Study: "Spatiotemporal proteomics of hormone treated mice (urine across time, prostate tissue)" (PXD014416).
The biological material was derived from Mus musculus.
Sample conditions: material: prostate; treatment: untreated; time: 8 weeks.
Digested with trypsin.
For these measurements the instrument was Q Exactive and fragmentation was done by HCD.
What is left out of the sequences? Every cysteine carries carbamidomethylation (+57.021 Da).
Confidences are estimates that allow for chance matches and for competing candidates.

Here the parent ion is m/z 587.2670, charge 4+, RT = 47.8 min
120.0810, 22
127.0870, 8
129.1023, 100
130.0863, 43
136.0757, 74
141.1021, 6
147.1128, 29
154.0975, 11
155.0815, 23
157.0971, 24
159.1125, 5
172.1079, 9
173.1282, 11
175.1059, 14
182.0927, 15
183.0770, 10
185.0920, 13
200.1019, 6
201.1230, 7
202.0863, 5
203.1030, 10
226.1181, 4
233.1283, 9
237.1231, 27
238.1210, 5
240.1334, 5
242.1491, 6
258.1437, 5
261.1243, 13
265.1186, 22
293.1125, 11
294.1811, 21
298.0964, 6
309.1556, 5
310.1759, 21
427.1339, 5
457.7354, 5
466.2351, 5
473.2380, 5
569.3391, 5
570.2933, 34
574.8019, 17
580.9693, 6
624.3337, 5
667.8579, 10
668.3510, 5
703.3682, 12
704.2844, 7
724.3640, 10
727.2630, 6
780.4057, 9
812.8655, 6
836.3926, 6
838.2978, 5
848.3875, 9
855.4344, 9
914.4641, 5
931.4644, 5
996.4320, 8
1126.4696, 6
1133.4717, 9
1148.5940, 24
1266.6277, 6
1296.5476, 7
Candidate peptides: {"GVTTYEASIQYHCHEPYYK": 0.99}
Molecular formula: C106H148N26O33S
Precursor mass error: -1.4 ppm
Share of listed intensity explained: 63%
Cleavages seen: 12 of 18
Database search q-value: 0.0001
Residues whose order the peaks leave open: G1-V2, T4-E6, S8-Q10, H14-E15
Ions assigned: a2 129.1023 | y1-NH3 130.0863 | Y immonium 136.0757 | y1 147.1128 | b2 157.0971 | internal VT-CO 173.1282 | internal TT-CO 175.1059 | internal TT-H2O 185.0920 | internal VT 201.1230 | internal TT 203.1030 | internal PY-CO 233.1283 | y3^2 237.1231 | b3-H2O 240.1334 | internal IQ 242.1491 | b3 258.1437 | internal PY 261.1243 | internal TY 265.1186 | internal YE 293.1125 | internal HC 298.0964 | y2 310.1759 | y3 473.2380 | y4 570.2933 | y10-NH3^2 704.2844 | y12^2 812.8655 | y6 836.3926 | y13^2 848.3875 | y7 996.4320 | y8 1133.4717 | y9 1296.5476